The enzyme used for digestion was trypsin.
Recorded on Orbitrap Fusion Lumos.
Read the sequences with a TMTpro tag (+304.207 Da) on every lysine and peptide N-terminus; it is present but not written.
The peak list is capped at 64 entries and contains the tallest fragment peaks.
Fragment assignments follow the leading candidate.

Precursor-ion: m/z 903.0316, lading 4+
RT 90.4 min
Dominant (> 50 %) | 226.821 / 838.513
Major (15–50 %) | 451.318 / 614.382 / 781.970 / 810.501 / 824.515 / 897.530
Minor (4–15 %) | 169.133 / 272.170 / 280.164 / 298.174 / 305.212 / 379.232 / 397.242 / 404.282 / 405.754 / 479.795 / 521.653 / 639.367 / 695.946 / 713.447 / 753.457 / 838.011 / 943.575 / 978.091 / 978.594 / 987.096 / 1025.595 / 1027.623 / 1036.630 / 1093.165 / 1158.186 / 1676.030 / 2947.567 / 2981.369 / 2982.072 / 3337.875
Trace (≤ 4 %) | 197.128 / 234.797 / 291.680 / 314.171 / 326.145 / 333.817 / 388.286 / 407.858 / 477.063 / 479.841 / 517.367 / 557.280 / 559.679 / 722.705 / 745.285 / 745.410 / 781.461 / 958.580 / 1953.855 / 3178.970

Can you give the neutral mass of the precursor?
The value is 3608.097 Da, the product of (m/z − 1.00728) and 4.

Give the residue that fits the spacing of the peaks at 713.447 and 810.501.
The gap equals 97.054 and corresponds to proline (P), which has a residue mass of 97.053.

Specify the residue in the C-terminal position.
Lysine (K).

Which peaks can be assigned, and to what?
838.51 b10^2+, 810.50 y4, 614.38 y2, 781.97 b9^2+, 897.53 y5, 451.32 y1, 987.10 b13^2+, 753.46 b8^2+, 404.28 b1, 978.59 b13-18^2+ isotope, 405.75 y4^2+, 943.58 b12^2+, 298.17 int. PLS, 639.37 int. PLSVIE, 1027.62 b14-18^2+, 280.16 int. PLS-18, 978.09 b13-18^2+, 1036.63 b14^2+, 397.24 y4-17^2+, 695.95 b7^2+, 713.45 y3, 1093.17 b15^2+, 169.13 int. PV-28, 305.21 whole tag, 1676.03 b10, 1025.60 y6, 197.13 int. PV, 517.37 b2, 958.58 b6, 314.17 int. IEA

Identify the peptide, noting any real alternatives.
VIEQAIKDGIPLSVIEAAQQSPVYK (99%)

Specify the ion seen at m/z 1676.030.
Ion b10 is the peak at m/z 1676.030: the first 10 residues (VIEQAIKDGI), charge 1+.

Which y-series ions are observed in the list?
y1, y2, y3, y4, y5 and y6.

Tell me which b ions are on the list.
b1, b2, b6, b7, b8, b9, b10, b12, b13, b14 and b15.